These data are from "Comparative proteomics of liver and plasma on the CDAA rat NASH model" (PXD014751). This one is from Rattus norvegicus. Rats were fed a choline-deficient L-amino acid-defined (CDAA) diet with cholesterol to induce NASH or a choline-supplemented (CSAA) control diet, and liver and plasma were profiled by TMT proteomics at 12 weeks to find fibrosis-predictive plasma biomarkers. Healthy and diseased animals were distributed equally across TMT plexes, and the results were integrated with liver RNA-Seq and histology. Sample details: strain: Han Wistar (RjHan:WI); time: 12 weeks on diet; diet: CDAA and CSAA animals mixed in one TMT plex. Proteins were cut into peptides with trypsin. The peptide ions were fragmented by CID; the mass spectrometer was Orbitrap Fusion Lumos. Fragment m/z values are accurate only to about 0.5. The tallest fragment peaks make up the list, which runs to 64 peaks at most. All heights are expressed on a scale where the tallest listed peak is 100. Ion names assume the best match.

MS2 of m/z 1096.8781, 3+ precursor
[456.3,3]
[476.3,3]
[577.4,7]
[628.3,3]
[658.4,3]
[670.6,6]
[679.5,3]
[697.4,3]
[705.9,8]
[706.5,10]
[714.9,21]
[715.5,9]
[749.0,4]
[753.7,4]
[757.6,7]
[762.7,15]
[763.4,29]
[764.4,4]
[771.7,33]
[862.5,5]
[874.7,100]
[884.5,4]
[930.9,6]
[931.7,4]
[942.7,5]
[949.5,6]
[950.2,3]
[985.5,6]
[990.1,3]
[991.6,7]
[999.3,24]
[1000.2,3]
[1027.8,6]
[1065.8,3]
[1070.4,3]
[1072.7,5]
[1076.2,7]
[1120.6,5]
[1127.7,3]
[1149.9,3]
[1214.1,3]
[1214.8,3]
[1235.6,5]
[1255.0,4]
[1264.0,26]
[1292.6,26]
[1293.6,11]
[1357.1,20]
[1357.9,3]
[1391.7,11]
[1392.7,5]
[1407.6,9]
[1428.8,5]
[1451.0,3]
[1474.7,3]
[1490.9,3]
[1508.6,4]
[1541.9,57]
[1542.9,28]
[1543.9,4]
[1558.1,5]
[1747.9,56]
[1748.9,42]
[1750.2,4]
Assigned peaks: 476.3 (y4); 577.4 (y5); 679.5 (b10++); 714.9 (b11++); 762.7 (b12-H2O++); 763.4 (y6); 764.4 (y6 isotope); 771.7 (b12++); 862.5 (y7); 874.7 (y15++); 884.5 (b6); 930.9 (y16++); 949.5 (b15++); 990.1 (b16-H2O++); 991.6 (y8); 999.3 (b16++); 1027.8 (b17++); 1076.2 (b18-H2O++); 1120.6 (y9); 1127.7 (b8); 1149.9 (b19++); 1214.1 (b20++); 1235.6 (y10); 1264.0 (b21++); 1292.6 (y11); 1293.6 (y11 isotope); 1357.1 (b22++); 1391.7 (y12); 1392.7 (y12 isotope); 1407.6 (b23++); 1428.8 (b11); 1490.9 (y13); 1541.9 (b12); 1542.9 (b12 isotope); 1558.1 (b26++); 1747.9 (y15); 1748.9 (y15 isotope)
Putative IDs:
  ALNDLK(+229.16)DQTEAIPC(+57.02)VVGDEEVWTSDVR, probability 99%
Modified residues: a TMT 6/10/11-plex tag on K6 and carbamidomethylation on C14
Molecular formula: C138[13C]4H227N36[15N]O50S
Calculated monoisotopic mass: 3287.6183 Da
Error: -1.8 ppm
Matched intensity: 83%
Backbone bonds with an ion: 16 of 26
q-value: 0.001